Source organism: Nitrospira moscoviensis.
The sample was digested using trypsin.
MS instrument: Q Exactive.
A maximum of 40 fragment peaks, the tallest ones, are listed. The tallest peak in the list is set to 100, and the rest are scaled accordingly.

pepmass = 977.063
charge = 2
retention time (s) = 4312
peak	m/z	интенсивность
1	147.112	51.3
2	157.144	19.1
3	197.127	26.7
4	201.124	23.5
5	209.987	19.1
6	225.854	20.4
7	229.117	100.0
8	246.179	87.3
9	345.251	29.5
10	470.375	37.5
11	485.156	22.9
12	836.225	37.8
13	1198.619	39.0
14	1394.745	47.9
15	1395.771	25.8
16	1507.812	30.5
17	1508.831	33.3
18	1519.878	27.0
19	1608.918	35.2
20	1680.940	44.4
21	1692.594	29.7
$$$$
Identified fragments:
  147.112 y1
  197.127 int(PV)
  201.124 a2
  229.117 b2
  246.179 y2
  345.251 y3
  1198.619 b10
  1394.745 b12
  1507.812 b13
  1608.918 y14-NH3
Peptide call: VEVEEITLREPVITVVK
Conf.: 90%
Mods: none; Elemental formula: C88H153N21O28; Calculated monoisotopic mass: 1952.1194 Da; Matched intensity: 60%; Bonds covered: 7 of 16; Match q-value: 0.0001; Stretches of unproven order: V1-E2, V3-E10, P11-V12